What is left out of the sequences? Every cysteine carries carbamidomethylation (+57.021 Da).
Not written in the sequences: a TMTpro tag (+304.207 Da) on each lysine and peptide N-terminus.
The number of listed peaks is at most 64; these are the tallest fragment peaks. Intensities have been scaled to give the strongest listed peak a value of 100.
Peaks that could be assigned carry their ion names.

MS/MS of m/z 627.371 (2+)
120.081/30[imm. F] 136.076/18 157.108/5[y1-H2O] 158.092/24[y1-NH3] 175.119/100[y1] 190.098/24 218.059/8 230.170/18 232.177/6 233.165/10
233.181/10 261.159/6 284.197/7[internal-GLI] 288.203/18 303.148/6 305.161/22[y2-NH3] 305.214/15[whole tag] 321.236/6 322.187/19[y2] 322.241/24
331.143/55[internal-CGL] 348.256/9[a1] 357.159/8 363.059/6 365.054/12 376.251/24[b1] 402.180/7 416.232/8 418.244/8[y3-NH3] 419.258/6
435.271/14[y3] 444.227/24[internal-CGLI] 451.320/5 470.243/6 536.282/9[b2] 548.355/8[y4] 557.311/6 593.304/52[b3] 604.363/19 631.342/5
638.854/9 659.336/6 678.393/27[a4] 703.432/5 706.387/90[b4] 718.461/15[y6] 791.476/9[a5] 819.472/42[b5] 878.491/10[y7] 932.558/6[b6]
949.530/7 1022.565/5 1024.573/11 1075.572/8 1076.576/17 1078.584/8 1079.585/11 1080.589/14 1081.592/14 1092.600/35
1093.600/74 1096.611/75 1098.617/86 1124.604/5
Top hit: ACGLIIFR (99%)
Mods: only the fixed ones
Elemental formula: C51[13C]7H97N13[15N]2O13S
Theoretical neutral mass: 1252.7287 Da
Bond coverage: 7 of 7
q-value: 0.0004
Order not shown by the fragments: none

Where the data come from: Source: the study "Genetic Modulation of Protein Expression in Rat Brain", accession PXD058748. In terms of species, the sample is from Rattus norvegicus. Digestion of the proteins employed trypsin. Run on Orbitrap Fusion, fragmented with HCD.